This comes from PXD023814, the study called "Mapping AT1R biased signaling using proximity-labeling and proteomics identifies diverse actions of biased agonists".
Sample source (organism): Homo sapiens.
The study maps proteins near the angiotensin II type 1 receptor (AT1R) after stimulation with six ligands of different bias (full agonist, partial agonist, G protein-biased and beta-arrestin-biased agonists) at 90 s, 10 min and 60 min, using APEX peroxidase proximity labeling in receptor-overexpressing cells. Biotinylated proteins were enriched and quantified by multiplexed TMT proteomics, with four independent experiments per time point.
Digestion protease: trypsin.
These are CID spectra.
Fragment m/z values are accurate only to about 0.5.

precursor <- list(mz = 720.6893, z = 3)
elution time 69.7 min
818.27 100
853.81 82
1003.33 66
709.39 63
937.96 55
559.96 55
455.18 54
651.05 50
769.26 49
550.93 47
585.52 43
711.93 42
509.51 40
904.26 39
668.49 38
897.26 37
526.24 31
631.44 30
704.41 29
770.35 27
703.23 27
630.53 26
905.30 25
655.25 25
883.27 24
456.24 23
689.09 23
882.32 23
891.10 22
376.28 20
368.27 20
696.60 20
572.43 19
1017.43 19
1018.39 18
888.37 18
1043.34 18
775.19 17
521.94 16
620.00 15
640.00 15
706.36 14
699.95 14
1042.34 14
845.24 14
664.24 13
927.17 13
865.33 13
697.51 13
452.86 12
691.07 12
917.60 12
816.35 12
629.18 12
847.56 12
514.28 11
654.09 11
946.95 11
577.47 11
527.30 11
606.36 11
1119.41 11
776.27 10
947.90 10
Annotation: 368.27 = y3; 455.18 = y4; 526.24 = y5; 655.25 = y6; 769.26 = y7; 882.32 = y8; 1042.34 = y9; 521.94 = y9 2+; 572.43 = y10 2+; 704.41 = b4; 904.26 = b6; 1017.43 = b7; 559.96 = b8 2+; 640.00 = b9 2+; 818.27 = b12 2+; 853.81 = b13 2+; 897.26 = b14 2+; 1003.33 = b16 2+; 865.33 = y8-NH3; 550.93 = b8-H2O 2+; 456.24 = y4 iso1; 527.30 = y5 iso1; 770.35 = y7 iso1; 905.30 = b6 iso1
Peptide call: (tmt)-VEDMAELTC(cam)LNEASVLH (99%)
Modified residues: a TMT 6/10/11-plex tag on the N-terminus and carbamidomethylation on C9
Calculated mass: 2159.0441 Da
Matched intensity: 50%
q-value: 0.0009
Observed mass: 2159.046 Da
Residues the ladder does not order: V1-M4, A5-E6, V15-L16